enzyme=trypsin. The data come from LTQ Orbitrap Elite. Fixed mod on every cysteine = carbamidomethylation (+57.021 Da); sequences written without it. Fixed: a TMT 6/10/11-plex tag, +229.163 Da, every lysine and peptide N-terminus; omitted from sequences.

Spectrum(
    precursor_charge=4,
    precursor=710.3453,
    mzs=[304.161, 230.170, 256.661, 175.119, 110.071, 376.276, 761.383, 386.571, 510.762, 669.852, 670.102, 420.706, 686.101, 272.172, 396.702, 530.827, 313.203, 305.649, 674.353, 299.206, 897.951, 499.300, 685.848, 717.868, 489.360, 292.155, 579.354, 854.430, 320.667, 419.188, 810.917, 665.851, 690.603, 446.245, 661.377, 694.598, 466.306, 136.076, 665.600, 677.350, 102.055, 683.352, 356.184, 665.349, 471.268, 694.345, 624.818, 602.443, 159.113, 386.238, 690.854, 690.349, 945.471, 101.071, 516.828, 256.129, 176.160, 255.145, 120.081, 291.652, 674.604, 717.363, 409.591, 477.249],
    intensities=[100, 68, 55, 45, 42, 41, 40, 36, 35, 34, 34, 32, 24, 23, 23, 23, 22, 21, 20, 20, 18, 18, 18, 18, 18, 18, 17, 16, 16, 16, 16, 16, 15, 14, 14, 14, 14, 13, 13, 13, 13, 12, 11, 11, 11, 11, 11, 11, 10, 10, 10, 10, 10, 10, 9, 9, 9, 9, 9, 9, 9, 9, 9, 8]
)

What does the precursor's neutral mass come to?
It comes to 2837.352 Da, via (m/z − 1.00728) × 4.

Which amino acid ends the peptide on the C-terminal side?
Residue: arginine (R).

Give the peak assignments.
y_1 +R 175.12, y_2 +E 304.16, y_3 +D 419.19, y_5++ +KD 446.25, y_6++ +E 510.76, y_8++ +LD 624.82, y_9++ +V 674.35, y_10++ +S 717.87, y_11++ +S 761.38, y_12++ +V 810.92, y_13++ +S 854.43, y_14++ +S 897.95, b_3++ +RGS[Phospho] 305.65, y_9-H2O++ 665.35, b_3-H3PO4++ 256.66, b_4-H3PO4++ 313.20, b_5-H2O++ 396.70, parent-H3PO4++++ 685.85, parent-CH4SO++++ 694.35, internal-DEKD 717.36, immonium E 102.06, whole tag 230.17, y_9-H2O++ M+1 665.85, parent-H3PO4++++ M+1 686.10, parent-CH4SO++++ M+1 694.60

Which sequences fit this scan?
1) RGS[Phospho]ISSM[Oxidation]SSVSSVLDEKDDER (0.99)

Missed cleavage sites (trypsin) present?
The peptide has 2, after R1 and K17.

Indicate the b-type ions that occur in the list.
b3.